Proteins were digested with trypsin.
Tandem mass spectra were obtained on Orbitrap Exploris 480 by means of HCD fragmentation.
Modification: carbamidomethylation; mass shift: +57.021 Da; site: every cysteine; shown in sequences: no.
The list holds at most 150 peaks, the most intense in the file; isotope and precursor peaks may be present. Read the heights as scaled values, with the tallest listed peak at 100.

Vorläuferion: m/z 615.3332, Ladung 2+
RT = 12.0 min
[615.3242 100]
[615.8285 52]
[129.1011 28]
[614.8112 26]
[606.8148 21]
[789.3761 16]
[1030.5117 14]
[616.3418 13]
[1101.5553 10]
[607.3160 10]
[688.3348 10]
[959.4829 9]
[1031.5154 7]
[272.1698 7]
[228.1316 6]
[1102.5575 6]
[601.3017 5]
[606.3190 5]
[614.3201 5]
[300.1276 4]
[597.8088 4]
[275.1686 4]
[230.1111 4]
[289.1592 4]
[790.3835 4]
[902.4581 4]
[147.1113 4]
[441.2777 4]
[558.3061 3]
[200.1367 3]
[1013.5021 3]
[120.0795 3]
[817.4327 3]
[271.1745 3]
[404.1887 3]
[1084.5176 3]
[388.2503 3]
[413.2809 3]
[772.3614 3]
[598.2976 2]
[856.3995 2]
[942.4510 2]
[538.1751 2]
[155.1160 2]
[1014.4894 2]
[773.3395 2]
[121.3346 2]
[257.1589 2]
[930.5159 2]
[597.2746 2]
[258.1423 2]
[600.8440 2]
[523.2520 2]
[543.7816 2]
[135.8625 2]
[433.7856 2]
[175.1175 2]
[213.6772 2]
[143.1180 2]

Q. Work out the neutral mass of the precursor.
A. 1228.652 Da, from (m/z − 1.00728) × 2.

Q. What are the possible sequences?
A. KAAGLTSGSARPN
Confidence in the match: very high

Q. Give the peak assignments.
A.
precursor²⁺: 615.32
precursor²⁺ iso1: 615.83
precursor-NH3²⁺: 606.81
y8: 789.38
y11: 1030.51
y12: 1101.56
precursor-NH3²⁺ iso1: 607.32
y7: 688.33
y10: 959.48
y11 iso1: 1031.52
y12 iso1: 1102.56
y6: 601.30
precursor-H2O²⁺: 606.32
y2: 230.11
y8 iso1: 790.38
y9: 902.46
b5: 441.28
b2: 200.14
y11-NH3: 1013.50
b3: 271.17
y12-NH3: 1084.52
a5: 413.28
y8-NH3: 772.36
y10-NH3: 942.45

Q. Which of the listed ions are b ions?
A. b2, b3 and b5.